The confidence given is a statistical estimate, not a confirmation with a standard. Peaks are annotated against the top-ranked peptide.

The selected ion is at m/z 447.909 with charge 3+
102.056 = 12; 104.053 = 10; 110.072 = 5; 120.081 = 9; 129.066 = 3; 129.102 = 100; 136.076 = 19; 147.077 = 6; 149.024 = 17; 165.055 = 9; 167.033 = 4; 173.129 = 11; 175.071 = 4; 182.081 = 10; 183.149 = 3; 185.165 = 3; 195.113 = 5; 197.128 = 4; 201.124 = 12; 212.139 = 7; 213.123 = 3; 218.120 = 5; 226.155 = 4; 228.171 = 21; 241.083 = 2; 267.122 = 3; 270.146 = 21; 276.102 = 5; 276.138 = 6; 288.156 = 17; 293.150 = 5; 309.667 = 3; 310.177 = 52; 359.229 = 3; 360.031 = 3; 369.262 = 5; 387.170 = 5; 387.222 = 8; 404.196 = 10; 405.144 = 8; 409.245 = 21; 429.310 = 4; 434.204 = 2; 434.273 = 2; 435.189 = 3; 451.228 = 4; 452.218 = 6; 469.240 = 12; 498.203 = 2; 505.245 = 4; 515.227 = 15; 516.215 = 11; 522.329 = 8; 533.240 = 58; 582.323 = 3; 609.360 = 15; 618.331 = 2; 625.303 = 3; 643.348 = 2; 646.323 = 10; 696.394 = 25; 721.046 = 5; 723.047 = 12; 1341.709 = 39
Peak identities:
m/z 533.240: b4
m/z 310.177: y2
m/z 1341.709: prec
m/z 696.394: y6
m/z 228.171: internal-VK
m/z 270.146: internal-ISS-H2O
m/z 409.245: y3
m/z 136.076: imm(Y)
m/z 288.156: internal-ISS
m/z 515.227: b4-H2O
m/z 609.360: y5
m/z 102.056: imm(E)
m/z 469.240: b4-CH4SO
m/z 201.124: internal-IS
m/z 516.215: b4-NH3
m/z 173.129: internal-IS-CO
m/z 182.081: y1
m/z 104.053: imm(M)
m/z 404.196: b3
m/z 646.323: b5
m/z 405.144: internal-M[+15.9949]QE
m/z 522.329: y4
m/z 387.222: internal-SSLV
m/z 212.139: b2-CH4SO
m/z 147.077: y2-NH3++
m/z 276.138: b2
m/z 293.150: y2-NH3
m/z 276.102: internal-M[+15.9949]Q
m/z 387.170: b3-NH3
m/z 175.071: internal-SS
m/z 505.245: a4
m/z 267.122: b4++
m/z 582.323: b5-CH4SO
m/z 618.331: a5
Candidate: KM[+15.9949]QEISSLVKY
Assignment confidence: 99%
Other possibilities: none
Modifications: oxidation on M2 | Elemental formula: C59H100N14O19S | Calculated monoisotopic mass: 1340.7010 Da | Bond coverage: 9 of 10 | Protein: Serine-protein kinase ATM (ATM, Q13315) | Position in protein: 93-103 | Order not fixed by the main ion series: K1-M2

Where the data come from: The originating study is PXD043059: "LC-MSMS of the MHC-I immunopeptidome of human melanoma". organism=Homo sapiens. Recorded for this sample: extract: MHC class I immunoprecipitated peptides. No enzymatic digestion preceded the measurement of these peptides. Tandem mass spectra were obtained on orbitrap.